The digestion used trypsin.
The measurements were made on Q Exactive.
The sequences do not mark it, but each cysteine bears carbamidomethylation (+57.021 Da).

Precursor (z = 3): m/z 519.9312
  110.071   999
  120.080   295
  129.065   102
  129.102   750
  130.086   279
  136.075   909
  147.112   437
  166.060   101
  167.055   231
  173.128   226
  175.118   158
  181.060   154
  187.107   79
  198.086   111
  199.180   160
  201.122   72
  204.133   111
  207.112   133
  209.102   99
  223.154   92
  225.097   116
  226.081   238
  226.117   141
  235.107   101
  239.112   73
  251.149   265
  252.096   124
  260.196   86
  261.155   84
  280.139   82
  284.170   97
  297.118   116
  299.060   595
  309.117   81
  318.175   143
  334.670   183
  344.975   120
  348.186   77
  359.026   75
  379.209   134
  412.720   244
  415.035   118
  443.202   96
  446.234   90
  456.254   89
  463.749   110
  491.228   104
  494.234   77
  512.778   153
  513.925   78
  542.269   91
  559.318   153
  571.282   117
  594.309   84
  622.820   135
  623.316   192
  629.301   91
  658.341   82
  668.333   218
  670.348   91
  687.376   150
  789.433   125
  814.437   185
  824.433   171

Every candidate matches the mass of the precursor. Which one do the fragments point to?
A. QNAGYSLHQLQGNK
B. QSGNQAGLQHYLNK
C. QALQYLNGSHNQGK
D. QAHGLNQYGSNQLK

A, namely QNAGYSLHQLQGNK. Matched b and y ions per candidate: 12 for A, 2 for B, 3 for C and 2 for D.

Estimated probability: 99%
Peak annotations: [(110.07, "H immonium"), (129.07, "int. AG"), (129.10, "y1-H2O"), (130.09, "y1-NH3"), (136.08, "Y immonium"), (147.11, "y1"), (173.13, "int. SL-CO"), (201.12, "int. SL"), (223.15, "int. LH-CO"), (225.10, "b2-H2O"), (226.08, "b2-NH3"), (251.15, "int. LH"), (261.16, "y2"), (297.12, "b3-NH3"), (318.18, "y3"), (379.21, "int. LHQ"), (412.72, "y7²⁺"), (446.23, "y4"), (491.23, "b9-H2O²⁺"), (512.78, "y9²⁺"), (513.93, "precursor-H2O³⁺"), (559.32, "y5"), (594.31, "y10²⁺"), (622.82, "y11²⁺"), (623.32, "y11²⁺ 13C"), (658.34, "y12²⁺"), (670.35, "y6-NH3"), (687.38, "y6"), (824.43, "y7")]